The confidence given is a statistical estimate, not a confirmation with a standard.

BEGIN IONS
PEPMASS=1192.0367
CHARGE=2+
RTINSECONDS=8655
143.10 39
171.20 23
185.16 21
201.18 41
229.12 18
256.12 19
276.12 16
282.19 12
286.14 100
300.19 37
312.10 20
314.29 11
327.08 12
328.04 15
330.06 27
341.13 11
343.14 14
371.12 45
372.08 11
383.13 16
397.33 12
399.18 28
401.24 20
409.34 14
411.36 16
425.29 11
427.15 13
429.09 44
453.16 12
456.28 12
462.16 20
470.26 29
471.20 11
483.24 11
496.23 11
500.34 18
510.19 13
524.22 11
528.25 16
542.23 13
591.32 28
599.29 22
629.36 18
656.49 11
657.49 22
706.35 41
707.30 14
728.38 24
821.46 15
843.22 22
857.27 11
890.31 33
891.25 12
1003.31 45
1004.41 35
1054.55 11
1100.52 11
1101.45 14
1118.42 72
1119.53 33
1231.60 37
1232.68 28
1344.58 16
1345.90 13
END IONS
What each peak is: a_2 143.10 | b_2 171.20 | y_2 276.12 | b_3 286.14 | b_4 399.18 | y_4 462.16 | b_5 470.26 | b_5 isotope 471.20 | y_5 591.32 | b_6 599.29 | y_6 706.35 | y_6 isotope 707.30 | b_7 728.38 | y_7 821.46 | y_8-H3PO4 890.31 | y_8-H3PO4 isotope 891.25 | y_9-H3PO4 1003.31 | y_9-H3PO4 isotope 1004.41 | b_10 1054.55 | y_9 1101.45 | y_10-H3PO4 1118.42 | y_10-H3PO4 isotope 1119.53 | y_11-H3PO4 1231.60 | y_11-H3PO4 isotope 1232.68 | y_12-H3PO4 1344.58
Assignment: AVDLAEEVNLIDLS[+79.9663]DDEGEEK
Posterior probability: 99%
Theoretical neutral mass: 2382.0363 Da
Bonds covered: 13 of 20
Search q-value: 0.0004
Protein match: GTPase-activating protein GYP2 (MDR1, P53258)
Location: 751-771
Taxon: Saccharomyces cerevisiae
Order not shown by the fragments: A1-V2, V8-L10, I11-D12, L13-S14, G18-E19, E20-K21

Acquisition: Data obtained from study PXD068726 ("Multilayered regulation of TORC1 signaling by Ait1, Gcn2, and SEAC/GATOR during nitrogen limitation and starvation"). Sample from Saccharomyces cerevisiae. Digested with trypsin. Acquired on Orbitrap Fusion Lumos. The fragment scans are low resolution (about ±0.5 m/z).